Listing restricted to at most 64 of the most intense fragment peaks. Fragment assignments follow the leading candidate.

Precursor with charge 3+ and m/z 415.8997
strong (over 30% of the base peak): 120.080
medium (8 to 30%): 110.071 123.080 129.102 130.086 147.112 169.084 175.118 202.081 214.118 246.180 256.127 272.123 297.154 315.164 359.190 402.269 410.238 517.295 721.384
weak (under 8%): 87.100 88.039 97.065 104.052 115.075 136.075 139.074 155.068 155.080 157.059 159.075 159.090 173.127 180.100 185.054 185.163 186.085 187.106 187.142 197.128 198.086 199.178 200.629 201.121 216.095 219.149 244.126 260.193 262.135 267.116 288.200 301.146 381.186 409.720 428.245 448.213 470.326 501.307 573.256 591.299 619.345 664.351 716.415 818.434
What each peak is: y1+ at 147.11, y2+ at 246.18, y3++ at 173.13, y4+ at 402.27, y5+ at 517.30, y7+ at 721.38, y8+ at 818.43, y8++ at 409.72, b2+ at 214.12, b3+ at 315.16, b4+ at 428.25, y1-H2O+ at 129.10, y1-NH3+ at 130.09, b3-H2O+ at 297.15, b4-H2O+ at 410.24, int. PG at 155.08, int. NT-H2O at 198.09, int. NT at 216.10, int. DGV at 272.12, D immonium at 88.04, F immonium at 120.08
Peptide candidates:
1) VNTIPGFDGVVK | 99%
Modified residues: none
Theoretical neutral mass: 1244.6765 Da
Error: +0.6 ppm
Explained intensity: 58%
Protein match: Propionyl-CoA carboxylase alpha chain, mitochondrial (Pcca, Q91ZA3)
Protein positions: 185-196

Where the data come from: The sample was taken from Mus musculus. Sample details: treatment: proximity labeling with Lamp1 bait. Proteins were proteolysed with trypsin. MS2 spectra: HCD, acquired on Q Exactive.